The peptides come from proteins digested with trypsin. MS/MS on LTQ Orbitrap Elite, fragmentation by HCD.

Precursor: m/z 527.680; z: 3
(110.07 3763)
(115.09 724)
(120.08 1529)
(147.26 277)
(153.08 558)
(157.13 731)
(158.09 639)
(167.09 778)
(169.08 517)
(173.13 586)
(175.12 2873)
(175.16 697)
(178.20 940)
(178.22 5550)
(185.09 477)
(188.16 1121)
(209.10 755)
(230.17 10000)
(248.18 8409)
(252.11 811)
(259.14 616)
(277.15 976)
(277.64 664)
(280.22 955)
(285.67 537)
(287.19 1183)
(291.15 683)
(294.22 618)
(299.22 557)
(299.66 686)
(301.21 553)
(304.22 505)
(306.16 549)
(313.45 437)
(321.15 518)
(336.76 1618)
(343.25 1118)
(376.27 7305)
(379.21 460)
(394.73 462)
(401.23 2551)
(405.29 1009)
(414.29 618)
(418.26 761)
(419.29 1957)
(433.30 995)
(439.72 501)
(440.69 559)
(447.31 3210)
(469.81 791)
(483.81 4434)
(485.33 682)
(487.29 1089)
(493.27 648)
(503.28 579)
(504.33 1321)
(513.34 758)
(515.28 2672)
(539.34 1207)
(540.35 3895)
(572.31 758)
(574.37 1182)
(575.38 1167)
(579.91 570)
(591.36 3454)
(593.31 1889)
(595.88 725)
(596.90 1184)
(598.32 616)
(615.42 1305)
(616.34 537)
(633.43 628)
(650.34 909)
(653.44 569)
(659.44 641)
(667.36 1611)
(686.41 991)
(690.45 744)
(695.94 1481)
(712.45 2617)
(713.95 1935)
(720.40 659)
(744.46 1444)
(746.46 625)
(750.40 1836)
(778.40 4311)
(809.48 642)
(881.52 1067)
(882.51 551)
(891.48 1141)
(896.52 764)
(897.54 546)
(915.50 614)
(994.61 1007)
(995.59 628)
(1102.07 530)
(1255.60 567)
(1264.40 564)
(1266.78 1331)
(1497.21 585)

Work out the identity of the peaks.
| m/z | ion |
|---|---|
| 110.07 | imm(H) |
| 158.09 | y1-NH3 |
| 175.12 | y1 |
| 230.17 | whole tag |
| 259.14 | y2-NH3 |
| 294.22 | b1++ |
| 419.29 | b3++ |
| 483.81 | b4++ |
| 540.35 | b5++ |
| 596.90 | b6++ |
| 615.42 | y5 |
| 653.44 | b7++ |
| 744.46 | y6 |
| 881.52 | y7 |
| 994.61 | y8 |

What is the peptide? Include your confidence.
[+229.1629]-K[+229.1629]LHELIITR
Match probability: 0.99
Lower-ranked matches: nothing close

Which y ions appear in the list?
y1, y5, y6, y7 and y8.

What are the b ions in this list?
b1, b3, b4, b5, b6 and b7.